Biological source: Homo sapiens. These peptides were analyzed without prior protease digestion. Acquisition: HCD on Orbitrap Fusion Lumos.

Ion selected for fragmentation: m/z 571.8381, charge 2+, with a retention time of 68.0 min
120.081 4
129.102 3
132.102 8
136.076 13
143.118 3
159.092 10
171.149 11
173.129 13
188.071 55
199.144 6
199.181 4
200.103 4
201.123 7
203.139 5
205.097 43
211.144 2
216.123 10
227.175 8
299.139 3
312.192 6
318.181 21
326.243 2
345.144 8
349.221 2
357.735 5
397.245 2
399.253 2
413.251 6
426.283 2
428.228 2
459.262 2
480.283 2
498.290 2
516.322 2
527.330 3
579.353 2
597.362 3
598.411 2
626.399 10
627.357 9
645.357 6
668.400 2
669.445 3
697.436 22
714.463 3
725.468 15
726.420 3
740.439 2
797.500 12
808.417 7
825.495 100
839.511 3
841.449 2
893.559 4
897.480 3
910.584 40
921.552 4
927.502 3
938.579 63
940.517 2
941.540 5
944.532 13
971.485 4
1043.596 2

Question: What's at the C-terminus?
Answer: W, that is, tryptophan.

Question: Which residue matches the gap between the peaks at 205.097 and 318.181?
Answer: Taking the difference yields 113.084, in agreement with leucine or isoleucine (L/I), residue mass 113.084.

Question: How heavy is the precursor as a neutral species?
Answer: 1141.662 Da, found by subtracting 1.00728 from the m/z and multiplying the difference by 2.

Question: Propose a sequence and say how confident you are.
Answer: VVARTVAQLW
Est. probability: 0.99
Not ruled out: n/a

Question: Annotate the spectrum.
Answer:
159.092  immonium W
171.149  a2+
173.129  internal TV-CO
199.144  b2+
200.103  internal AQ
201.123  internal TV
205.097  y1+
318.181  y2+
349.221  b7++
413.251  b8++
426.283  b4+
428.228  y3-H2O+
527.330  b5+
626.399  b6+
669.445  a7+
697.436  b7+
797.500  a8+
825.495  b8+
910.584  a9+
921.552  b9-NH3+
927.502  y8-NH3+
938.579  b9+
944.532  y8+
1043.596  y9+

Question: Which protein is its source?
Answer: tRNA N6-adenosine threonylcarbamoyltransferase (OSGEP, Q9NPF4), residues 91 to 100.

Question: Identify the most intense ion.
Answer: Assignment for m/z 825.495: b8+, i.e. the first 8 residues (VVARTVAQ), charge 1+.

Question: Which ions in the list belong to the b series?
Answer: b2, b4, b5, b6, b7, b8 and b9.

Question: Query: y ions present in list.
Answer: y1, y2, y8 and y9.